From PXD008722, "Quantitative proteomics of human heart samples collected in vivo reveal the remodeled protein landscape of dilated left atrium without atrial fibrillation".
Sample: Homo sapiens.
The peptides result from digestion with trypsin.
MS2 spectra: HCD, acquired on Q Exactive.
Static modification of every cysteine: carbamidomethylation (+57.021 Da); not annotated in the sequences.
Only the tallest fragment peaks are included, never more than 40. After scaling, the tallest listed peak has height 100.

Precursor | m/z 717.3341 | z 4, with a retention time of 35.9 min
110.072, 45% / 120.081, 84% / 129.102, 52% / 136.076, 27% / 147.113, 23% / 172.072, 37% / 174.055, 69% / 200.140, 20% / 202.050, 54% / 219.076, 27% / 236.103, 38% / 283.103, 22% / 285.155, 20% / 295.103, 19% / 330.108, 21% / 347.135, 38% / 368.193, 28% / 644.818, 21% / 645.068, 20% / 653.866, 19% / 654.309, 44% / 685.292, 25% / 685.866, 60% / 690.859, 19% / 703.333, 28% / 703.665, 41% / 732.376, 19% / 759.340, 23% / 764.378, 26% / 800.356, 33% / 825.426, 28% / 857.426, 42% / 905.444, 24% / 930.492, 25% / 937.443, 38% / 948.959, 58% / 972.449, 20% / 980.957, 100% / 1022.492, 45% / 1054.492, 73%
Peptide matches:
- W(diox)QQGNIFSCSVM(ox)HEALHNRFTQK	0.40
Observed mass: 2865.307 Da
Fragment matches: Imm-H at 110.072 | Imm-F at 120.081 | y1-H2O+ at 129.102 | y1+ at 147.113 | internal GN at 172.072 | internal GNI at 285.155 | b2-NH3+ at 330.108 | b2+ at 347.135 | y16+++ at 654.309 | y11++ at 690.859 | y17+++ at 703.333 | y17+++ M+1 at 703.665 | y12-CH4SO++ at 732.376 | b6+ at 759.340 | y12++ at 764.378 | y14-CH4SO++ at 825.426 | y14++ at 857.426 | y15-CH4SO++ at 905.444 | y7+ at 930.492 | y15++ at 937.443 | y16-CH4SO++ at 948.959 | y16-NH3++ at 972.449 | y16++ at 980.957 | y17-CH4SO++ at 1022.492 | y17++ at 1054.492